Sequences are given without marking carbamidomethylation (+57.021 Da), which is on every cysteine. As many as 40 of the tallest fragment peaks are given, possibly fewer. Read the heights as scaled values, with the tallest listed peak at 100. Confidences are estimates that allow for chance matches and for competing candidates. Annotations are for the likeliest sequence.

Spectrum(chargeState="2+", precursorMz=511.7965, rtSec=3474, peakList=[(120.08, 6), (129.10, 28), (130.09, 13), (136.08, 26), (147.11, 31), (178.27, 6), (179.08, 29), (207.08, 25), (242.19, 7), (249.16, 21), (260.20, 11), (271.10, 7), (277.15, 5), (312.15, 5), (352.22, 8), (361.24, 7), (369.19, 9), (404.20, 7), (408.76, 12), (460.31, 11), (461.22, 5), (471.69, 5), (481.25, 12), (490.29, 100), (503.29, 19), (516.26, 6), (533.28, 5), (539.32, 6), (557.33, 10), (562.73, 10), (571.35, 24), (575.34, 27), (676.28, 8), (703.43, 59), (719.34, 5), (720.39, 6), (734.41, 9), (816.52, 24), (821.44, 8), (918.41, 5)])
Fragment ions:
129.10 y1-H2O
130.09 y1-NH3
136.08 imm. Y
147.11 y1
179.08 a1
207.08 b1
242.19 y2-H2O
260.20 y2
352.22 y6^2+
361.24 y3
408.76 y7^2+
460.31 y4
503.29 precursor-NH3^2+
557.33 y5-H2O
575.34 y5
703.43 y6
816.52 y7
Proposed sequence: (+43.01)-YLKDVTLK
P(correct): 0.90
Other possibilities: none found
Formula: C47H79N11O14; Calculated mass: 1021.5808 Da; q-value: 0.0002; Observed mass: 1021.578 Da; Residues whose order the peaks leave open: none

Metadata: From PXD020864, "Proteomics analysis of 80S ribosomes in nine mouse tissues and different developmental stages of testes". Sample: Mus musculus. Sample conditions: material: liver; time: adult; extract: 80S ribosome (monosome) proteins. enzyme=trypsin. Spectra were recorded on Orbitrap Fusion Lumos using HCD fragmentation.